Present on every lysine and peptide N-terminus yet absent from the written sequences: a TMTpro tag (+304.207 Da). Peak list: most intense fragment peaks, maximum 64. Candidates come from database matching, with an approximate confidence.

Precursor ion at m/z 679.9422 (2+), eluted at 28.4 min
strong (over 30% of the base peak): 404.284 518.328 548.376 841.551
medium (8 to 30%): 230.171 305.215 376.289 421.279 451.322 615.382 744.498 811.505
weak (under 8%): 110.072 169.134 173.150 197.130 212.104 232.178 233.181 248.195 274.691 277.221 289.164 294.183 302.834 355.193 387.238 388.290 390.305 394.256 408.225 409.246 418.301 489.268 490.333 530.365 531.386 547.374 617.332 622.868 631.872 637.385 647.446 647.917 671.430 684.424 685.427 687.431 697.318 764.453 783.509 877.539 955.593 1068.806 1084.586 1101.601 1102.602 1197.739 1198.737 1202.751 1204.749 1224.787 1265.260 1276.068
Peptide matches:
* VNPPVPK (prob. 99%)
Mods: only the fixed ones
Calculated monoisotopic mass: 1357.8579 Da
Precursor error: +8.8 ppm
Share of listed intensity explained: 74%
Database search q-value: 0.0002
Protein: Nuclear pore complex protein Nup214 (Nup214, Q80U93)
Position in protein: 663-669
Labelled peaks: y2 (548.376) | b2 (518.328) | y5 (841.551) | b1 (404.284) | intact tag (305.215) | a1 (376.289) | y1 (451.322) | b5 (811.505) | y4 (744.498) | y5^2 (421.279) | b3 (615.382) | a2 (490.333) | y3 (647.446) | int(PPV) (294.183) | a5 (783.509) | y6 (955.593) | int(NPPV) (408.225) | y2-H2O (530.365) | int(PV-CO) (169.134) | parent-NH3^2 (671.430) | int(PV) (197.130) | int(NP) (212.104)

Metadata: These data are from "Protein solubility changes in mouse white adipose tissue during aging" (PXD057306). Material from Mus musculus was analysed. Experimental condition: run type: fraction series; material: white adipose tissue; fraction: basic pH reverse phase fraction 34. The digestion used trypsin. Which instrument and fragmentation? Q Exactive HF and HCD.